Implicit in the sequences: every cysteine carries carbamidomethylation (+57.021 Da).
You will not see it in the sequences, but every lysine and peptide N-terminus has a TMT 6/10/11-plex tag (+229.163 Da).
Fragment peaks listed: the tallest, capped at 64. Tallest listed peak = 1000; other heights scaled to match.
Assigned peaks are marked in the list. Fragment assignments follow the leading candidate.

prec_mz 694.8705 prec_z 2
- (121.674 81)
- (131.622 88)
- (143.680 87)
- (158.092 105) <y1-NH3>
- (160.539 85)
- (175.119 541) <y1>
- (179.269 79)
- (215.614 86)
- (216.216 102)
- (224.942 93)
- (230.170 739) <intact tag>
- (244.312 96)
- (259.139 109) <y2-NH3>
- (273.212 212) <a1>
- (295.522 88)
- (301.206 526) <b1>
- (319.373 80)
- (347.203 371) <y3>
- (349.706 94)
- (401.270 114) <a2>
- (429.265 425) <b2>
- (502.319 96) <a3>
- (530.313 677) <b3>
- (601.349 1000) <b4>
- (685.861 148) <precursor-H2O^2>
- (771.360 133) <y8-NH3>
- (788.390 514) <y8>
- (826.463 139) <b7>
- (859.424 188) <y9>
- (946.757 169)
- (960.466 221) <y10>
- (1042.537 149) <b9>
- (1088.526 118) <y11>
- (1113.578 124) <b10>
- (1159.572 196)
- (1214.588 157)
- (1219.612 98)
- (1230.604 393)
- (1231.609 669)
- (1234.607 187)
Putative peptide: AQTAPAGSEATR
Estimated confidence: confident, 99%
Mods: only the fixed ones | Elemental formula: C54[13C]4H98N17[15N]O21 | Intensity explained: 69% | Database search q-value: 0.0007

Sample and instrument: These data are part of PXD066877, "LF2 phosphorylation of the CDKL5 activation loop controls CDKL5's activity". organism=Chlamydomonas reinhardtii. The peptides come from proteins digested with trypsin. Precursors were fragmented using HCD.